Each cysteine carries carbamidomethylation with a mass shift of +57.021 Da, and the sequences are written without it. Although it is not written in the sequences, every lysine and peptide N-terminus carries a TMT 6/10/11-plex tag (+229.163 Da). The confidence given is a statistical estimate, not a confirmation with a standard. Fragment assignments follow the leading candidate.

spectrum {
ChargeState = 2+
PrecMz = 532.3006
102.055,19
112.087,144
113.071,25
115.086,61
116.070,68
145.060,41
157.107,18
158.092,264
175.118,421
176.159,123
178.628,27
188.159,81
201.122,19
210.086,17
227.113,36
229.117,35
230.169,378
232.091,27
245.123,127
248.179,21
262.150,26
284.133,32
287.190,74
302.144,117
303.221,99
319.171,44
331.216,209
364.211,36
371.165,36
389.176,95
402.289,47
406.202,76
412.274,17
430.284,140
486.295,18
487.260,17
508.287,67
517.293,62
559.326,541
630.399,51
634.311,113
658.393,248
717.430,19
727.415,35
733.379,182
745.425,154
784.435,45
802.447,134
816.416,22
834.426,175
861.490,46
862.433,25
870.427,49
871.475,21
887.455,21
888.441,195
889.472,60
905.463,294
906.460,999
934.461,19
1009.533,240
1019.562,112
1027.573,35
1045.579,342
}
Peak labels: 175.118 is y1 +R, 262.150 is y2 +S, 319.171 is y3 +G, 406.202 is y4 +S, 634.311 is y6 +EV, 733.379 is y7 +V, 331.216 is b1 +T, 430.284 is b2 +V, 559.326 is b3 +E, 658.393 is b4 +V, 745.425 is b5 +S, 802.447 is b6 +G, 889.472 is b7 +S, 157.107 is y1-H2O, 158.092 is y1-NH3, 245.123 is y2-NH3, 302.144 is y3-NH3, 389.176 is y4-NH3, 487.260 is y5-H2O, 412.274 is b2-H2O, 727.415 is b5-H2O, 784.435 is b6-H2O, 871.475 is b7-H2O, 303.221 is a1, 402.289 is a2, 630.399 is a4, 717.430 is a5, 145.060 is internal-SG, 201.122 is internal-VE-CO, 229.117 is internal-VE, 232.091 is internal-SGS, 102.055 is imm E, 112.087 is imm R-NH3, 230.169 is intact tag
Assignment: TVEVSGSR (confidence 99%)
Modified residues: only the fixed ones
Molecular formula: C41[13C]4H79N12[15N]O16
Mass error: -0.5 ppm
Matched intensity: 54%
Bond coverage: 7 of 7
Precursor neutral mass: 1062.587 Da
Residues the ladder does not order: none

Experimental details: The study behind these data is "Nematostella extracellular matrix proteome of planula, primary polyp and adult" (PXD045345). Sampled organism(s): Nematostella vectensis. The study defines the extracellular matrix proteome (matrisome) of the sea anemone Nematostella vectensis and how it changes across life stages. Decellularized mesoglea from planula larvae (3 dpf), primary polyps (10 dpf) and adults was analysed in biological triplicates by TMT9plex quantitative proteomics with high pH fractionation. Conditions of this sample: material: decellularized mesoglea (extracellular matrix). Proteolytic enzyme: trypsin. The peptides were measured on Q Exactive.